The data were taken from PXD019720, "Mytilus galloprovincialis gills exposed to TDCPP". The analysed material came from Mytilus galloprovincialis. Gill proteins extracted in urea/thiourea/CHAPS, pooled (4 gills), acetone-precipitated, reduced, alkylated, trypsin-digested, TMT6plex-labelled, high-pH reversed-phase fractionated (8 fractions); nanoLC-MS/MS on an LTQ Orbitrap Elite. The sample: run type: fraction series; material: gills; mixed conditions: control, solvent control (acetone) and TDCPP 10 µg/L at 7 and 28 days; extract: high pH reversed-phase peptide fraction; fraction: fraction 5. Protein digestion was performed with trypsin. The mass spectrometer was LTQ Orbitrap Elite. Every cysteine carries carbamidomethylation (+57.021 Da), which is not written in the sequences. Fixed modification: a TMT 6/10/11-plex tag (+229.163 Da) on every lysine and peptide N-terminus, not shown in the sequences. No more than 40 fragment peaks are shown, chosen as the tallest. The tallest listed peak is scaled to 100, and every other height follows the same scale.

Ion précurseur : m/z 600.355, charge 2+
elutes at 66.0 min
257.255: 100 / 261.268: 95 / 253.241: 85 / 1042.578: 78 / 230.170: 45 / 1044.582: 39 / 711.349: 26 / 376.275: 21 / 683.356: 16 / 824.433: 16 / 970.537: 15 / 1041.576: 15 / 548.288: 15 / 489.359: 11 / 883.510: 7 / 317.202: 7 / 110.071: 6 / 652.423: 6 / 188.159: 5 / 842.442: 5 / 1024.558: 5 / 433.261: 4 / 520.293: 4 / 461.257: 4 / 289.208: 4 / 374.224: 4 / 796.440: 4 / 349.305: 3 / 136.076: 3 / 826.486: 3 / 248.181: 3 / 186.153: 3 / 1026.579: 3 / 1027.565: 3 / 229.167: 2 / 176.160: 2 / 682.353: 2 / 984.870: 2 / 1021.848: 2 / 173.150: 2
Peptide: SGSSYIK, very high, 99%
Modifications: only the fixed ones
Matched intensity: 29%
Taxon: Mytilus galloprovincialis
Residues whose order the peaks leave open: none
Fragment annotation:
257.255: 100 unassigned / 261.268: 95 unassigned / 253.241: 85 unassigned / 1042.578: 78 unassigned / 230.170: 45 cleaved tag / 1044.582: 39 unassigned / 711.349: 26 b5 / 376.275: 21 y1 / 683.356: 16 a5 / 824.433: 16 b6 / 970.537: 15 unassigned / 1041.576: 15 unassigned / 548.288: 15 b4 / 489.359: 11 y2 / 883.510: 7 y6 / 317.202: 7 b1 / 110.071: 6 unassigned / 652.423: 6 y3 / 188.159: 5 unassigned / 842.442: 5 unassigned / 1024.558: 5 unassigned / 433.261: 4 a3 / 520.293: 4 a4 / 461.257: 4 b3 / 289.208: 4 a1 / 374.224: 4 b2 / 796.440: 4 a6 / 349.305: 3 unassigned / 136.076: 3 immonium Y / 826.486: 3 y5 / 248.181: 3 unassigned / 186.153: 3 unassigned / 1026.579: 3 unassigned / 1027.565: 3 unassigned / 229.167: 2 unassigned / 176.160: 2 unassigned / 682.353: 2 unassigned / 984.870: 2 unassigned / 1021.848: 2 unassigned / 173.150: 2 unassigned